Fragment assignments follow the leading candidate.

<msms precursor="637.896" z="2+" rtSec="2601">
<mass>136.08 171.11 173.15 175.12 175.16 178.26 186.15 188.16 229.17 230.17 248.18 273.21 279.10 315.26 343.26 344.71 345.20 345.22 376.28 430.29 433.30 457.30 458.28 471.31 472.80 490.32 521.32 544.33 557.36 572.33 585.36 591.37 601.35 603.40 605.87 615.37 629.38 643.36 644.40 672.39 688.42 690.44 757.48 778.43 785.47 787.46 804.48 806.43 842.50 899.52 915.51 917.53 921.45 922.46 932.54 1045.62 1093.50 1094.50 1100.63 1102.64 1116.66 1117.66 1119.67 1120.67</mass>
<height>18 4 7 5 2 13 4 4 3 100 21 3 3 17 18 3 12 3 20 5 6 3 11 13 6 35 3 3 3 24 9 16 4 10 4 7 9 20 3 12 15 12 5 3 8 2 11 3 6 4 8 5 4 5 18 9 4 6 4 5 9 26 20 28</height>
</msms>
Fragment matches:
| m/z | ion |
|---|---|
| 230.17 | cleaved tag |
| 315.26 | a1 |
| 343.26 | b1 |
| 376.28 | y1 |
| 433.30 | y2 |
| 471.31 | b2 |
| 490.32 | y3 |
| 557.36 | a3 |
| 585.36 | b3 |
| 603.40 | y4 |
| 629.38 | prec-NH3^2+ |
| 644.40 | a4 |
| 672.39 | b4 |
| 690.44 | y5 |
| 757.48 | a5 |
| 785.47 | b5 |
| 787.46 | y6-NH3 |
| 804.48 | y6 |
| 842.50 | b6 |
| 899.52 | b7 |
| 915.51 | y7-NH3 |
| 932.54 | y7 |
Interpretation: [TMT6plex]-IQNSLGGK[TMT6plex] (prob. 99%)
Calculated mass: 1273.7760 Da
Share of listed intensity explained: 48%
Bond coverage: 7 of 7
Protein: Long-chain-fatty-acid--CoA ligase (Acsl5, A0A8C2MK35)
Stretches of unproven order: none

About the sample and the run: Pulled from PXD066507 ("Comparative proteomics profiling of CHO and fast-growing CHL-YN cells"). Taxonomy: Cricetulus griseus. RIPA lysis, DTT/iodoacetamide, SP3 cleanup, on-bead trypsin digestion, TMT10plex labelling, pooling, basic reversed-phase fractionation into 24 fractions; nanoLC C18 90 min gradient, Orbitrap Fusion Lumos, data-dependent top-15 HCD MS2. Sample conditions: tmt channels: CHO-K1-IgG cells, CHL-YN-IgG cells, lung tissue (triplicates); fraction: 24. Proteins were subjected to digestion with trypsin. These are HCD spectra acquired on Orbitrap Fusion Lumos.